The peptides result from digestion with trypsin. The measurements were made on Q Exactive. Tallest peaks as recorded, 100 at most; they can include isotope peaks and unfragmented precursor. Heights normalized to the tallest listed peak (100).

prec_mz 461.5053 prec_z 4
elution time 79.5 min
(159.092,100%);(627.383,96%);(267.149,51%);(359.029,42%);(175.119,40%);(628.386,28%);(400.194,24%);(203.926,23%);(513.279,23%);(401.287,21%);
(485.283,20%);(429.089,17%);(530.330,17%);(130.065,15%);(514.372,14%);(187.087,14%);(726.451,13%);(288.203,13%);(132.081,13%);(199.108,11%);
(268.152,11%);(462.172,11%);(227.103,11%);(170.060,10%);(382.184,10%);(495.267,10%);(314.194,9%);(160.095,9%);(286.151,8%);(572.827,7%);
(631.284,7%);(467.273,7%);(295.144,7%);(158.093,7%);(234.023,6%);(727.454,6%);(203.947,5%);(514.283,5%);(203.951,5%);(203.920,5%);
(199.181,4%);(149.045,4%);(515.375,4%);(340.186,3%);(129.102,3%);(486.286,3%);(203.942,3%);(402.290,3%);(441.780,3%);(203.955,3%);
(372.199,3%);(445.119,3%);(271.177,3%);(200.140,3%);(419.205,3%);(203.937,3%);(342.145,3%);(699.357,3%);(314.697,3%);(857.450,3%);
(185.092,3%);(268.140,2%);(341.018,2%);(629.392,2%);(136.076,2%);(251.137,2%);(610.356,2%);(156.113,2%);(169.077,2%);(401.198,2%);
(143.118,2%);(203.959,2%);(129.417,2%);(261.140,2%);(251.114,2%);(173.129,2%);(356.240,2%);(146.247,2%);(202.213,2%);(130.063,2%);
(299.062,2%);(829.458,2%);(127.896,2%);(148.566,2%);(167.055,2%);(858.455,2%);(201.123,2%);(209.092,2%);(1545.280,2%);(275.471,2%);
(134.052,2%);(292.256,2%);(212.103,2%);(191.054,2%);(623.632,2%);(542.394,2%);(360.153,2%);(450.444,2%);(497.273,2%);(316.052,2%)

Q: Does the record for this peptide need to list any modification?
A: Modifications to report: none.

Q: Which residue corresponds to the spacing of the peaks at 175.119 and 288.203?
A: Gap: 113.084 | Match: leucine or isoleucine (L/I) | Residue mass: 113.084

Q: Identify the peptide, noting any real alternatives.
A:
* ERNLWFDRPDLLIR (99%)

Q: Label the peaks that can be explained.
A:
mz,ion
158.093,y1-NH3
159.092,immonium W
160.095,immonium W M+1
175.119,y1
268.140,b2-H2O
271.177,y2-NH3
286.151,b2
288.203,y2
372.199,a3
382.184,b3-H2O
400.194,b3
401.198,b3 M+1
401.287,y3
402.290,y3 M+1
419.205,internal FDR
441.780,y7^2
485.283,a4
486.286,a4 M+1
495.267,b4-H2O
513.279,b4
514.283,b4 M+1
514.372,y4
515.375,y4 M+1
572.827,y9^2
699.357,b5
726.451,y6
727.454,y6 M+1

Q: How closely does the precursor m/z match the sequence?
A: That is an error of +1.1 ppm, since the calculated m/z is 461.5048.